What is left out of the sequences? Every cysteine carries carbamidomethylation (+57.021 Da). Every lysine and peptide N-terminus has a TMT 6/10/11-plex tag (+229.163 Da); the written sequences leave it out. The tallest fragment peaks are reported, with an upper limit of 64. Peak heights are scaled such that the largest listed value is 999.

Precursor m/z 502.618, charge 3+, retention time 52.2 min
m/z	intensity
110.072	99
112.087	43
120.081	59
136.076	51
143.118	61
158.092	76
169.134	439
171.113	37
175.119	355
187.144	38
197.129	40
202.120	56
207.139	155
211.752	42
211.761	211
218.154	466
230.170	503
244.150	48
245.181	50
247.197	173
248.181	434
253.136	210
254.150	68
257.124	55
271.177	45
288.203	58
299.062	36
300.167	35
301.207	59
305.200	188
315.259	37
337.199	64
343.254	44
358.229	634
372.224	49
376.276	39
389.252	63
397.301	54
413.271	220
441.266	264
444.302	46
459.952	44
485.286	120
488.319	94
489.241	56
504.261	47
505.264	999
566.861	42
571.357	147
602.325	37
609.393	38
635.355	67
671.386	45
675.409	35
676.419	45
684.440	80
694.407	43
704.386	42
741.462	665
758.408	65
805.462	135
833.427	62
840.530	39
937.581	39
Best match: AGM(+15.99)PVGLM(+15.99)VTLR [confident]
Mods: oxidation on M3 and oxidation on M8; Theoretical neutral mass: 1504.8308 Da; Explained intensity: 53%; Bonds covered: 10 of 11; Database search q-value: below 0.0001; Observed mass: 1504.832 Da; Order not fixed by the main ion series: P4-V5
Fragment assignments:
- immonium R-NH3, 112.09
- y1-NH3, 158.09
- y1, 175.12
- cleaved tag, 230.17
- internal PVG, 254.15
- y2-NH3, 271.18
- y2, 288.20
- b1, 301.21
- b2, 358.23
- y3-NH3, 372.22
- y3, 389.25
- b3-CH4SO, 441.27
- y4, 488.32
- b3, 505.26
- y5-CH4SO, 571.36
- y5, 635.36
- y6-CH4SO, 684.44
- b6-CH4SO, 694.41
- y7-CH4SO, 741.46
- b6, 758.41
- y7, 805.46
- y8-CH4SO, 840.53
- y9-CH4SO, 937.58

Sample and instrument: Species: Synechococcus elongatus PCC 7942 = FACHB-805. Peptides were generated by digestion with trypsin.